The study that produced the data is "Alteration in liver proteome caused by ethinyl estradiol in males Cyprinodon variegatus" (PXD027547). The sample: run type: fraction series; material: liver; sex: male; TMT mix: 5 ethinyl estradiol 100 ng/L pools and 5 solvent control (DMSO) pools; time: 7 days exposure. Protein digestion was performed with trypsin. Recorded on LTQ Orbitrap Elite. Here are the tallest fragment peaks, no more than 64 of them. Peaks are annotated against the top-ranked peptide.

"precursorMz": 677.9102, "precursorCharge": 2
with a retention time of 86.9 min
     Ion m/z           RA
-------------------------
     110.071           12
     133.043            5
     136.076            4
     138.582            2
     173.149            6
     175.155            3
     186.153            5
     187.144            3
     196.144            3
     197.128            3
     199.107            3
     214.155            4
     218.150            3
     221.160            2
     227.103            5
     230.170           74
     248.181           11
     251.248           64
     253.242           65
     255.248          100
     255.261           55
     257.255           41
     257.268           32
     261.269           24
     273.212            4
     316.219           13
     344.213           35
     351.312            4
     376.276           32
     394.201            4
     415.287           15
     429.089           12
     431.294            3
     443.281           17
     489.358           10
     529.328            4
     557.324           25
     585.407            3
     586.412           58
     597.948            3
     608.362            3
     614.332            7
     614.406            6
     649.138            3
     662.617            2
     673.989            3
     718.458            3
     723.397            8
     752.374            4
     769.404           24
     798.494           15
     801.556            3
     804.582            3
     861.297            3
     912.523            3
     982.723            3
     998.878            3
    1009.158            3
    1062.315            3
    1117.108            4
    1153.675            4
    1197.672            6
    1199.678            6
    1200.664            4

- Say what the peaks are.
  230.170 is cleaved tag, 316.219 is a1, 344.213 is b1, 376.276 is y1, 415.287 is a2, 443.281 is b2, 489.358 is y2, 529.328 is a3, 557.324 is b3, 586.412 is y3, 752.374 is b5-NH3, 769.404 is b5, 798.494 is y5

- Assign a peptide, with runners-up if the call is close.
  [+229.1629]-NVNPDPLK[+229.1629] - almost certain